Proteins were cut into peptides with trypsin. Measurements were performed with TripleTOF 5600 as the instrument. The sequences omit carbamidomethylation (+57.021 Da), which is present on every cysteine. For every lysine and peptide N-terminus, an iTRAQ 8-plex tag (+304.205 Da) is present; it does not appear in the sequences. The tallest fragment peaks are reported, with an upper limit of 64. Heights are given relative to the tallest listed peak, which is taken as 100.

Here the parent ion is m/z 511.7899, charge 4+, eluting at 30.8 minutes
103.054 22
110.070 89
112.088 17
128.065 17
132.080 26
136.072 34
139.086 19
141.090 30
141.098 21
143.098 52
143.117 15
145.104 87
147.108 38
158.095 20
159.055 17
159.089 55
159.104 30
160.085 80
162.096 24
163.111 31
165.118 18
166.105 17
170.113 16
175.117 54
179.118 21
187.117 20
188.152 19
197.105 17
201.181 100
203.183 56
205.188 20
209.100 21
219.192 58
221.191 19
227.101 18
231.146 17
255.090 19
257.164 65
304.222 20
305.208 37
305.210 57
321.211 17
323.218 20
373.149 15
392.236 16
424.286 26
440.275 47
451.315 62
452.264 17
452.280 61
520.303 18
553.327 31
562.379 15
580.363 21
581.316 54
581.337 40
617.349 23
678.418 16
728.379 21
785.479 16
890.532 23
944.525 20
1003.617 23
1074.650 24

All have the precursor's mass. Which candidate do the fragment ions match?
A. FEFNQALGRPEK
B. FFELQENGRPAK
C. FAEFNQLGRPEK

Choice A, FEFNQALGRPEK. In terms of matched b and y ions, the counts are 8 for A, 3 for B and 5 for C.

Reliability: 99%
Ion assignments:
| m/z | ion |
|---|---|
| 451.315 | y1 |
| 452.280 | b1 |
| 305.210 | whole tag |
| 581.316 | b2 |
| 553.327 | a2 |
| 424.286 | a1 |
| 1074.650 | y7 |
| 890.532 | y5 |
| 1003.617 | y6 |
| 580.363 | y2 |
| 728.379 | b3 |
| 112.088 | R-NH3 immonium |